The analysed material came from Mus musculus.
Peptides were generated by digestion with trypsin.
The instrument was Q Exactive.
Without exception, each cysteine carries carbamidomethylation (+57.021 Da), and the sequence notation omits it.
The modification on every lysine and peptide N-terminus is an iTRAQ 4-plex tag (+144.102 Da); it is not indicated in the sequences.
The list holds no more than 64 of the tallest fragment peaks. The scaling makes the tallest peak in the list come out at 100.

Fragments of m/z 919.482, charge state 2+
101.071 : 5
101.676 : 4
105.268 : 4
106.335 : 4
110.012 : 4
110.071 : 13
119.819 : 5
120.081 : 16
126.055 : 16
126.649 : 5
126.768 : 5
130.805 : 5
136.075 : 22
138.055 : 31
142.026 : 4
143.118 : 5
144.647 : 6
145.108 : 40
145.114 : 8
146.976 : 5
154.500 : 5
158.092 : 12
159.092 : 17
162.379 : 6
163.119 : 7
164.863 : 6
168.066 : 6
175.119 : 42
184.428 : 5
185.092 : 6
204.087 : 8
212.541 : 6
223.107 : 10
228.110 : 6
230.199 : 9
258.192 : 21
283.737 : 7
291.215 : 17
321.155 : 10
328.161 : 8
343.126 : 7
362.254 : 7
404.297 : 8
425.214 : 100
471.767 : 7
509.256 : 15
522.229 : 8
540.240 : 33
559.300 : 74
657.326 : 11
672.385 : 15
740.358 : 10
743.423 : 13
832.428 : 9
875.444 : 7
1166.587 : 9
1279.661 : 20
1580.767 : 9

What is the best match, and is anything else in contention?
1. IWDLAQQVSLN[Deamidated]SYR (99%)

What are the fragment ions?
m/z 101.071: immonium Q
m/z 136.075: immonium Y
m/z 145.108: whole tag
m/z 158.092: y1-NH3
m/z 159.092: immonium W
m/z 175.119: y1
m/z 230.199: a1
m/z 258.192: b1
m/z 321.155: y2-NH3
m/z 328.161: int(AQQ)
m/z 425.214: y3
m/z 522.229: y4-H2O
m/z 540.240: y4
m/z 559.300: b3
m/z 672.385: b4
m/z 740.358: y6
m/z 743.423: b5
m/z 1166.587: y10
m/z 1279.661: y11
m/z 1580.767: y13